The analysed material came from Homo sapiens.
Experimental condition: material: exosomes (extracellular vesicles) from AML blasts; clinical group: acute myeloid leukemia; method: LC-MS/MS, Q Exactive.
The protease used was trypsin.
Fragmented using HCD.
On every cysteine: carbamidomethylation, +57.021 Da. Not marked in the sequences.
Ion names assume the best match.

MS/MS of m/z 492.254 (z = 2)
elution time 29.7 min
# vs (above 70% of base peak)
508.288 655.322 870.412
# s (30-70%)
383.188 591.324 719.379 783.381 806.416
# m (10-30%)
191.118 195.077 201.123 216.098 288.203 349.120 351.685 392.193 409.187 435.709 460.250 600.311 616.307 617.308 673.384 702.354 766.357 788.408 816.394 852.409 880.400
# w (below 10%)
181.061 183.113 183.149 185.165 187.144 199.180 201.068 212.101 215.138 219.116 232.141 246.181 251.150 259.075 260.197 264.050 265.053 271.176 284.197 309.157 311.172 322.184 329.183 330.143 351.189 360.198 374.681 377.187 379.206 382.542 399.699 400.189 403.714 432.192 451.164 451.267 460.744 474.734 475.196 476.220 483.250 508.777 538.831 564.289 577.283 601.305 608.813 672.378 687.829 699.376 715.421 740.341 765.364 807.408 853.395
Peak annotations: 288.203 y2 +LR, 451.267 y3 +Y, 508.288 y4 +G, 655.322 y5 +M(+15.99), 783.381 y6 +Q, 392.193 y6^2+, 870.412 y7 +S, 435.709 y7^2+, 201.123 b2 +LS, 329.183 b3 +Q, 476.220 b4 +M(+15.99), 271.176 y2-NH3, 591.324 y5-CH4SO, 719.379 y6-CH4SO, 766.357 y6-NH3, 360.198 y6-CH4SO^2+, 806.416 y7-CH4SO, 852.409 y7-H2O, 403.714 y7-CH4SO^2+, 183.113 b2-H2O, 311.172 b3-H2O, 460.250 precursor-CH4SO^2+, 483.250 precursor-H2O^2+, 216.098 int(SQ)
First choice: LSQM(+15.99)GYLR
Reliability: 99%
Share of listed intensity explained: 58%; Bond coverage: 6 of 7; Order not shown by the fragments: L7-R8